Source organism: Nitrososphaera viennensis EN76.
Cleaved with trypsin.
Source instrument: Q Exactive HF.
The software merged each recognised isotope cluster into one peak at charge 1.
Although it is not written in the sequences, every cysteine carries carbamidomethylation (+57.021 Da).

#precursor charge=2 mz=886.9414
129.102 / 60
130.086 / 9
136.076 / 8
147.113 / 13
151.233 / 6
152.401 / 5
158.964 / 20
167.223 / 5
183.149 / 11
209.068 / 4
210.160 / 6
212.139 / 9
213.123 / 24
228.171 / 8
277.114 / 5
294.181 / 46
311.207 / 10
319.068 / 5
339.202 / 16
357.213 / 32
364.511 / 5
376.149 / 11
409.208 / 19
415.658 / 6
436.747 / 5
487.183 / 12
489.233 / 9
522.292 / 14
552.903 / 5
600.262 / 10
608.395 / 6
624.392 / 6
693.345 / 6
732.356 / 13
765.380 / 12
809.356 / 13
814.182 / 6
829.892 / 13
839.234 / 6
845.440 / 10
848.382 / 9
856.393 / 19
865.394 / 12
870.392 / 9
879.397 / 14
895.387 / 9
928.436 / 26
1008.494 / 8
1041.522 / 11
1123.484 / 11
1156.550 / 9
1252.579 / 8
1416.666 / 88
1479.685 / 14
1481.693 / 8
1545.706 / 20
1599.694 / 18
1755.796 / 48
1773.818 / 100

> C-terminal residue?
K (lysine).

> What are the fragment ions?
147.113: y1
294.181: y2
409.208: y3
522.292: y4
765.380: y6
928.436: y7
1041.522: y8
1156.550: y9
1416.666: y11
1545.706: y12
228.171: b2
357.213: b3
732.356: b6
845.440: b7
1008.494: b8
1479.685: b12
129.102: y1-18
130.086: y1-17
210.160: b2-18
339.202: b3-18
376.149: int. PYD
489.233: int. VEPY
136.076: immonium Y

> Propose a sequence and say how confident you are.
#1 KVEPYDIYNEIDFK	confident

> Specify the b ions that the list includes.
b2, b3, b6, b7, b8 and b12.

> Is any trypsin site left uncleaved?
1 missed, following K1.

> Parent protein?
NADH-quinone oxidoreductase subunit D (nuoD, A0A060HPD0), residues 251 to 264.

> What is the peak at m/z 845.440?
The peak at m/z 845.440 belongs to b7, i.e. the first 7 residues (KVEPYDI), charge 1+.